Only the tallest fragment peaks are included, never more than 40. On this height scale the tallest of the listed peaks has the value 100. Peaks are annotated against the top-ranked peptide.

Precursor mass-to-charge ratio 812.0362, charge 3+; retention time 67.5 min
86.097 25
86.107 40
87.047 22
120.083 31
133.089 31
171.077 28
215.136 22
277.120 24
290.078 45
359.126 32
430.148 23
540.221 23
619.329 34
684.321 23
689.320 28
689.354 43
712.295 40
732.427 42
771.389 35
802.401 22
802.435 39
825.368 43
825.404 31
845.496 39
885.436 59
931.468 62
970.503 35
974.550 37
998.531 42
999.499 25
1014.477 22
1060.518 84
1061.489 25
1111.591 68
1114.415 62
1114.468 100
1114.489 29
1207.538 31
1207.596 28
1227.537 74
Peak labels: no assignments
Candidates, best first: no reliable match
Measured neutral mass: 2433.087 Da

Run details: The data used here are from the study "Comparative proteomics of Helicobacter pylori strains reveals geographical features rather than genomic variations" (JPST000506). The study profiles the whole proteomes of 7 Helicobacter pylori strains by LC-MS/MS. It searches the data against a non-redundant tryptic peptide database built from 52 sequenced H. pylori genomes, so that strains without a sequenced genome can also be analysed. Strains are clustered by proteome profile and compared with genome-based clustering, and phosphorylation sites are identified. The sample: organism: Helicobacter pylori. Protein digestion was performed with trypsin.